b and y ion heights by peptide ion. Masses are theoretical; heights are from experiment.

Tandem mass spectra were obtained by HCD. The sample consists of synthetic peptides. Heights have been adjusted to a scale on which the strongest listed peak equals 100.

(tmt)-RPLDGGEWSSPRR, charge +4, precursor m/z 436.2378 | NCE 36
477.764; 100 "b7 2+"
175.119; 99 "y1"
516.255; 80 "y9 2+"
356.221; 75 "b4 2+"
394.712; 42 "y6 2+"
573.768; 37 "y10 2+"
413.243; 28 "b6 2+"
570.804; 17 "b8 2+"
602.337; 13 "y5"
614.320; 13 "b9 2+"
428.273; 11 "y3"
487.744; 11 "y8 2+"
678.836; 11 "y12 2+"
214.640; 10 "y3 2+"
954.521; 10 "b7"
193.639; 9 "b1 2+"
258.156; 9 "y4 2+"
515.305; 9 "y4"
523.277; 9 "b12 3+"
459.233; 8 "y7 2+"
301.672; 7 "y5 2+"
630.310; 7 "y11 2+"
298.708; 4 "b3 2+"
384.732; 4 "b5 2+"
825.478; 4 "b6"
711.435; 3 "b4"
331.220; 2 "y2"

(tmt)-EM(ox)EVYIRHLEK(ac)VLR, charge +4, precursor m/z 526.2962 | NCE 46
359.213; 100 "b1"
684.909; 65 "y10 2+"
175.119; 54 "y1"
506.248; 49 "b2"
557.377; 49 "y4"
635.291; 43 "b3"
686.420; 36 "y5"
936.562; 36 "y7"
387.271; 28 "y3"
799.504; 28 "y6"
603.378; 27 "y9 2+"
288.203; 25 "y2"
546.835; 21 "y8 2+"
468.785; 14 "y7 2+"

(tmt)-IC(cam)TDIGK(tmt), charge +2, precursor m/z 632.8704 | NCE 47
719.360; 100 "b4"
433.297; 67 "y2"
343.254; 61 "b1"
546.381; 61 "y3"
376.276; 55 "y1"
503.285; 32 "b2"
661.408; 16 "y4"
922.487; 14 "y6"
762.456; 12 "y5"
832.444; 8 "b5"
604.333; 7 "b3"

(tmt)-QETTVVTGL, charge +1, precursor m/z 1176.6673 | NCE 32
788.435; 100 "b5"
689.367; 80 "b4"
887.504; 71 "b6"
487.271; 36 "b2"
588.319; 31 "b3"
358.229; 24 "b1"
988.551; 24 "b7"
1045.573; 8 "b8"
290.171; 1 "y3"

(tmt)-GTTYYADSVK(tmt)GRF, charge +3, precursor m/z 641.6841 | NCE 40
461.787; 100 "y6 2+"
652.350; 62 "b4"
489.287; 45 "b3"
1001.478; 31 "b7"
815.414; 22 "b5"
287.192; 14 "b1"
922.567; 10 "y6"
1108.631; 9 "y8"
1271.695; 8 "y9"
636.351; 7 "y9 2+"
886.451; 7 "b6"
801.432; 6 "b11 2+"
519.301; 5 "y7 2+"
1037.594; 5 "y7"
1088.510; 5 "b8"
166.086; 4 "y1"
418.271; 4 "y5 2+"
717.883; 4 "y10 2+"
736.467; 4 "y4"
322.187; 3 "y2"
554.819; 3 "y8 2+"
772.922; 3 "b10 2+"
368.737; 2 "y4 2+"
818.930; 2 "y12 2+"
1187.578; 2 "b9"
1434.758; 2 "y10"
835.535; 1 "y5"

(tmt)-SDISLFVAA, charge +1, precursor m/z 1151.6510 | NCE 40
432.229; 100 "b2"
632.345; 93 "b4"
745.429; 86 "b5"
892.498; 85 "b6"
545.313; 42 "b3"
991.566; 28 "b7"
317.202; 14 "b1"
1062.603; 5 "b8"

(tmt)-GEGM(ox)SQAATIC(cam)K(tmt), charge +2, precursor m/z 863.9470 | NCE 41
536.306; 100 "y2"
376.276; 59 "y1"
416.234; 50 "b2"
649.390; 48 "y3"
750.438; 44 "y4"
473.256; 37 "b3"
821.475; 35 "y5"
287.192; 28 "b1"
892.512; 28 "y6"
1020.571; 21 "y7"
1107.603; 16 "y8"
620.291; 6 "b4"
835.382; 5 "b6"
906.419; 5 "b7"
977.456; 4 "b8"
707.323; 3 "b5"
1078.504; 3 "b9"
554.305; 1 "y8 2+"
1351.618; 1 "b11"

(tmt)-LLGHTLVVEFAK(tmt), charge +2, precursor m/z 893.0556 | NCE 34
343.254; 100 "b1"
456.338; 82 "b2"
822.492; 77 "y5"
376.276; 72 "y1"
513.360; 56 "b3"
594.381; 55 "y3"
963.619; 55 "b7"
1135.692; 51 "y8"
864.550; 50 "b6"
650.419; 48 "b4"
723.424; 46 "y4"
921.561; 45 "y6"
1034.645; 43 "y7"
1329.773; 42 "y10"
751.466; 40 "b5"
447.313; 38 "y2"
1191.730; 27 "b9"
1272.751; 24 "y9"
1062.687; 23 "b8"
1442.857; 20 "y11"
1338.798; 16 "b10"
1409.835; 15 "b11"
596.369; 11 "b9 2+"

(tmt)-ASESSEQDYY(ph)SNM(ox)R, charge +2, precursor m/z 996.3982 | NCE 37
1063.474; 100 "b8"
301.207; 73 "b1"
517.282; 62 "b3"
175.119; 52 "y1"
820.389; 43 "b6"
388.239; 41 "b2"
604.314; 36 "b4"
948.447; 27 "b7"
691.346; 25 "b5"
1226.537; 23 "b9"
523.229; 8 "y4"
1469.567; 8 "b10"
1670.642; 6 "b12"
322.154; 5 "y2"
436.197; 3 "y3"
1556.599; 3 "b11"
766.259; 2 "y5"

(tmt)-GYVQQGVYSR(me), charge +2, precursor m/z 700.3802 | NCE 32
189.135; 100 "y1"
450.255; 97 "b2"
549.323; 78 "b3"
677.382; 74 "b4"
961.530; 69 "b7"
862.462; 60 "b6"
287.192; 57 "b1"
851.437; 46 "y7"
805.441; 39 "b5"
595.320; 35 "y5"
950.505; 33 "y8"
723.378; 28 "y6"
1124.594; 25 "b8"
1211.626; 23 "b9"
439.230; 20 "y3"
1113.569; 19 "y9"
276.167; 14 "y2"
538.298; 7 "y4"